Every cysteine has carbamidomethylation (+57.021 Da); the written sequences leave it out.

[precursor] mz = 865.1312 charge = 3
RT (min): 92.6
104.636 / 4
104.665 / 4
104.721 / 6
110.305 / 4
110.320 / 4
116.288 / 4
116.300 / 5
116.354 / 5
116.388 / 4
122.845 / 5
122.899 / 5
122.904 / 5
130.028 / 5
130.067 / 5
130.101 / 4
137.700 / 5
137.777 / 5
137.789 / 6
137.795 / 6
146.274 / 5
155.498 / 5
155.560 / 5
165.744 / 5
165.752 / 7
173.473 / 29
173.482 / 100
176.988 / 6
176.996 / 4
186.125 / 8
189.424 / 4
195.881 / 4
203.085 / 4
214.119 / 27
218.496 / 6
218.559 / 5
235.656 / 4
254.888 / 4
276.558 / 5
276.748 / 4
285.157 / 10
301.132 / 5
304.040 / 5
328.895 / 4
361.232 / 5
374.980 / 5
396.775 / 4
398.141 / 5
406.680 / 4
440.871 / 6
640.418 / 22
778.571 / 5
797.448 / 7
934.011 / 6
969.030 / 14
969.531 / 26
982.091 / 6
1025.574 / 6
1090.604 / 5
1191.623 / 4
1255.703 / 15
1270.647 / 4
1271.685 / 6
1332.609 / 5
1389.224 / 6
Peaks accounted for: 640.42 y6, 1255.70 y12, 797.45 y16^2, 969.03 y20^2, 1025.57 y21^2, 214.12 b2, 285.16 b3, 186.13 a2, 969.53 y20^2+i
ID: NVAMQIAASNPAAVSADKVDPALIAR
ID confidence: 90%
Not ruled out: n/a
Elemental formula: C111H189N33O36S
Calculated monoisotopic mass: 2592.3694 Da
Precursor mass error: +0.9 ppm
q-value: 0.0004
Protein: Elongation factor Ts (tsf, Q72DQ6)
Neutral mass: 2592.372 Da
Residues whose order the peaks leave open: N1-V2, M4-Q5, A7-N10, P11-V14, S15-D20, P21-R26

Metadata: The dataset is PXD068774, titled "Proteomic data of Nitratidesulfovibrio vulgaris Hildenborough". Sample from Nitratidesulfovibrio vulgaris str. Hildenborough. Sample details: strain: Hildenborough DSM 644; material: whole cell pellet; treatment: no sulfamethoxazole; dose: 0 µM; medium: hydrogen, acetate, sulfate; time: day 31, late stationary phase; extract: tryptic digest of crude extract. enzyme=trypsin. Instrument = Orbitrap Fusion; fragmentation = HCD.